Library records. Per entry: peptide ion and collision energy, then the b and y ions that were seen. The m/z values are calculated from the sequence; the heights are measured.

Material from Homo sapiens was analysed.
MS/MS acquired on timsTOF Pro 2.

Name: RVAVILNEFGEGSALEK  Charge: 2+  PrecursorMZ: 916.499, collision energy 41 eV
1) ion 327.214: 80 b3
2) ion 389.239: 100 y3
3) ion 604.330: 64 y6
4) ion 733.373: 38 y7
5) ion 895.536: 40 b8
6) ion 1042.604: 53 b9
7) ion 1372.722: 66 b13
8) ion 1556.843: 47 b15

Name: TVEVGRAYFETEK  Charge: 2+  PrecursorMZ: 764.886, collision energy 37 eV
1) ion 276.155: 100 y2
2) ion 377.203: 89 y3
3) ion 429.234: 66 b4
4) ion 506.246: 88 y4
5) ion 642.357: 29 b6
6) ion 713.394: 35 b7
7) ion 816.377: 62 y6
8) ion 876.457: 42 b8
9) ion 1023.526: 62 b9
10) ion 1152.568: 58 b10
11) ion 1253.616: 40 b11
12) ion 1328.648: 97 y11
13) ion 1382.659: 41 b12

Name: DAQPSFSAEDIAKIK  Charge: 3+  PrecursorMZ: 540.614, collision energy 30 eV
1) ion 315.130: 42 b3
2) ion 344.224: 33 y6 2+
3) ion 388.292: 12 y3
4) ion 408.745: 34 y7 2+
5) ion 459.329: 18 y4
6) ion 487.779: 20 y9 2+
7) ion 561.314: 28 y10 2+
8) ion 572.413: 19 y5
9) ion 604.830: 57 y11 2+
10) ion 653.356: 100 y12 2+
11) ion 687.440: 20 y6
12) ion 717.385: 21 y13 2+
13) ion 804.352: 27 b8
14) ion 816.483: 11 y7
15) ion 887.520: 32 y8
16) ion 974.552: 19 y9
17) ion 1121.620: 14 y10
18) ion 1208.652: 2 y11

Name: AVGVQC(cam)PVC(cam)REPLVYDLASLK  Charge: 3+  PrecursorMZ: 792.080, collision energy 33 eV
1) ion 327.203: 74 b4
2) ion 455.261: 81 b5
3) ion 559.826: 83 y10 2+
4) ion 615.292: 55 b6
5) ion 646.377: 51 y6
6) ion 702.398: 93 y12 2+
7) ion 782.414: 100 y13 2+
8) ion 783.400: 21 b14 2+
9) ion 809.440: 60 y7
10) ion 880.474: 64 y15 2+
11) ion 960.490: 85 y16 2+
12) ion 1024.519: 100 y17 2+
13) ion 1102.564: 69 y19 2+
14) ion 1256.587: 50 b11

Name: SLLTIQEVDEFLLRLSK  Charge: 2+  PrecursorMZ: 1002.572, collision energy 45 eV
1) ion 415.255: 87 b4
2) ion 503.330: 65 y4
3) ion 528.339: 43 b5
4) ion 616.414: 55 y5
5) ion 656.398: 100 b6
6) ion 729.498: 48 y6
7) ion 785.440: 33 b7
8) ion 884.509: 62 b8
9) ion 999.536: 62 b9
10) ion 1005.609: 44 y8
11) ion 1120.636: 71 y9
12) ion 1219.704: 40 y10
13) ion 1348.747: 66 y11
14) ion 1476.806: 44 y12
15) ion 1589.890: 21 y13
16) ion 1690.937: 50 y14